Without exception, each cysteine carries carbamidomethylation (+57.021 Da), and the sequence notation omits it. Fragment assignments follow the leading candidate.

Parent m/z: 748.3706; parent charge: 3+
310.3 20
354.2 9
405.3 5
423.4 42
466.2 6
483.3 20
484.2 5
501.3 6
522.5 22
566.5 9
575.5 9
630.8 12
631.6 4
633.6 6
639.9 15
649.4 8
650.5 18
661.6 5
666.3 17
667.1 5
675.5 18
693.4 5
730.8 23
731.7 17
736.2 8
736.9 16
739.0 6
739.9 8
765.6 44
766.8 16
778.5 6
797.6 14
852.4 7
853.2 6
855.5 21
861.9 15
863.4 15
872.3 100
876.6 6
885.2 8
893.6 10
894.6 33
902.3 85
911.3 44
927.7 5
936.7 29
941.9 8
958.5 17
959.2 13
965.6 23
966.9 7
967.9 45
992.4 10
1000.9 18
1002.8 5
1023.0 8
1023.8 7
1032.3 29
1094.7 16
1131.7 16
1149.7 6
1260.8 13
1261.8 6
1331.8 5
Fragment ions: y2 at 310.3, y3 at 423.4, y4 at 522.5, y5 at 650.5, y6 at 765.6, y7 at 894.6, y8 at 965.6, y9 at 1094.7, y14++ at 872.3, y15++ at 936.7, y16++ at 1000.9, b4 at 501.3, b9 at 1149.7, b9++ at 575.5, b10++ at 639.9, b11++ at 675.5, b12++ at 739.9, b13++ at 797.6, b14++ at 861.9, b15++ at 911.3, b16++ at 967.9, b17++ at 1032.3, y3-H2O at 405.3, y7-H2O at 876.6, y15-H2O++ at 927.7, b3-H2O at 354.2, b4-H2O at 483.3, b6-H2O at 693.4, b7-H2O at 855.5, b9-H2O at 1131.7, b9-H2O++ at 566.5, b10-H2O++ at 630.8, b11-H2O at 1331.8, b11-H2O++ at 666.3, b15-H2O++ at 902.3, b4-H2O 13C at 484.2
Best match: ENQEPLR[Label:13C(6)]FEEAEDQVLER[Label:13C(6)] (0.99)
Modifications: a heavy SILAC label on R7 and a heavy SILAC label on R18 | Molecular formula: C82[13C]12H147N27O36 | Calculated mass: 2242.0905 Da | Mass error: -0.2 ppm | Matched intensity: 75% | Backbone bonds with an ion: 12 of 17 | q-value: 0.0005 | Source protein: Nestin (Nes, Q6P5H2) | Observed mass: 2242.090 Da | Order not fixed by the main ion series: E1-N2, P5-E9

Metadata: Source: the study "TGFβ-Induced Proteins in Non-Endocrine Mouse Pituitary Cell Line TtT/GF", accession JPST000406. Sample species: Mus musculus. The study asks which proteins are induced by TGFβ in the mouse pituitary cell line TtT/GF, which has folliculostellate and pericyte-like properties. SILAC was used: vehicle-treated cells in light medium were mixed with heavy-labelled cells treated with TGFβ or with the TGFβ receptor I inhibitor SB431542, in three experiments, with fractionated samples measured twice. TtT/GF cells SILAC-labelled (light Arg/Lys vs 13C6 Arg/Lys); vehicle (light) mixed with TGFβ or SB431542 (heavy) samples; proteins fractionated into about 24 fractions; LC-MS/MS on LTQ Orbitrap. Conditions of this sample: strain: TtT/GF; material: cultured cells; silac mix: vehicle (light) and TGFβ (heavy); fraction: fraction 2. The protease used was trypsin. Run on LTQ Orbitrap. MS2 resolution: low (0.5 m/z tolerance).